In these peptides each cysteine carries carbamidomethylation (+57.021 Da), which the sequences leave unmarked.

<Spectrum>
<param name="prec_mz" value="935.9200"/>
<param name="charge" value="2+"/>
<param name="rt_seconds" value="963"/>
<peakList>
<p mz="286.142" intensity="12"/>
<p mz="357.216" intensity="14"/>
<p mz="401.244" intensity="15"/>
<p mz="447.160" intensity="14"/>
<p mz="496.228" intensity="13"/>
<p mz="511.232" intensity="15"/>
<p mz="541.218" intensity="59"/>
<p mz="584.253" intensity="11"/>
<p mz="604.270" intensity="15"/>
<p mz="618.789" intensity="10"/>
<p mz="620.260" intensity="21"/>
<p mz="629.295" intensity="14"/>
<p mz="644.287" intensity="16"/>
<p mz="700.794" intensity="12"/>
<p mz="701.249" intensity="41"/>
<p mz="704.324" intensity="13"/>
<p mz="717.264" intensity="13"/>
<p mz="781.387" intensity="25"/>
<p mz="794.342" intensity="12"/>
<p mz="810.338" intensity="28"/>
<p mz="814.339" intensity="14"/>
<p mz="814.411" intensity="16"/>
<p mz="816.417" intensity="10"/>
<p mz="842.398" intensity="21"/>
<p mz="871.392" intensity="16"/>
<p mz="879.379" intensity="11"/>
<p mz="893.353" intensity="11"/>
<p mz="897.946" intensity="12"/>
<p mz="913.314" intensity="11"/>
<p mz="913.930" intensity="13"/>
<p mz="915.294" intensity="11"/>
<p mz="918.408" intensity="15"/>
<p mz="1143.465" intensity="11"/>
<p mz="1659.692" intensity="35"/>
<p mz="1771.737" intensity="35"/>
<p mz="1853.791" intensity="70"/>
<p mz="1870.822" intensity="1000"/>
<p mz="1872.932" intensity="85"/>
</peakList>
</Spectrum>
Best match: VPEGTMLNGASLCPQCH
Confidence in the match: 85%
Other contenders: something unlisted (prob. 15%)
Modified residues: only the fixed ones
Mass error: +4.4 ppm
Share of listed intensity explained: 69%
Bond coverage: 6 of 16
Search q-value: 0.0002
Observed mass: 1869.825 Da
Peptide ends: one end was not made by the enzyme
Residues whose order the peaks leave open: P2-L7, G9-S11, P14-H17
Peak annotations: y4 = 541.218, y5 = 701.249, y6 = 814.339, y10 = 1143.465, y16 = 1771.737, b8 = 842.398, y11-NH3 2+ = 620.260, a8 = 814.411, precursor = 1870.822

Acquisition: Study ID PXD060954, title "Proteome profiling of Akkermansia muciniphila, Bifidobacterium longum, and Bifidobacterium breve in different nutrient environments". Taxonomy: Akkermansia muciniphila ATCC BAA-835. The sample: strain: ATCC BAA-835; treatment: monoculture; medium: BHI base medium; material: cell pellet; time: 24 h. The enzyme used for digestion was trypsin. Measurements were performed with timsTOF Pro as the instrument.